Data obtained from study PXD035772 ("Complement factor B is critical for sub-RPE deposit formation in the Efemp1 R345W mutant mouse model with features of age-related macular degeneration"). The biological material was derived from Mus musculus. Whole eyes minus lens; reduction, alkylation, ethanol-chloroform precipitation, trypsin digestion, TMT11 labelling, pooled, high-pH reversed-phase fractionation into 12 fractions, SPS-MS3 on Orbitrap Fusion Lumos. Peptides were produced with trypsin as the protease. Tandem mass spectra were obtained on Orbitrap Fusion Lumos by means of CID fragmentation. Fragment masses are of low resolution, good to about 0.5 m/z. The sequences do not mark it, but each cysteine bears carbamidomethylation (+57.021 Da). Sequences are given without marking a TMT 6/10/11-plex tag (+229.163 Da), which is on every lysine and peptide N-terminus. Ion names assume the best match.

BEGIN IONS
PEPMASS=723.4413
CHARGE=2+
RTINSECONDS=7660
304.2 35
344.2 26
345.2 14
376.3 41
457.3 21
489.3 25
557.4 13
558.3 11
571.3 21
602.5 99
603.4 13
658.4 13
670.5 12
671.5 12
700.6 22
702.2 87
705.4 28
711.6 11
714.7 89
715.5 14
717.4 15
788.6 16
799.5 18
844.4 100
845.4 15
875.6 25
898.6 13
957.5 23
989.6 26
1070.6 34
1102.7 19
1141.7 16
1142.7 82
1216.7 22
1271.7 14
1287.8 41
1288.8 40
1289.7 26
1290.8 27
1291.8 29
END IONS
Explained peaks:
376.3  y1 +K
489.3  y2 +L
602.5  y3 +L
717.4  y4 +D
788.6  y5 +A
875.6  y6 +S
989.6  y7 +N
1102.7  y8 +L
344.2  b1 +N
457.3  b2 +L
571.3  b3 +N
658.4  b4 +S
844.4  b6 +AD
957.5  b7 +L
1070.6  b8 +L
714.7  precursor-H2O++
603.4  y3 isotope
845.4  b6 isotope
Peptide matches:
1. NLNSADLLK (99%)
Molecular formula: C58[13C]8H114N14[15N]2O19 | Precursor mass error: +1.7 ppm | Matched intensity: 51% | Cleavages seen: 8 of 8 | Protein: Myosin-1 (Myh1, Q5SX40) | Organism: Mus musculus | Precursor neutral mass: 1444.868 Da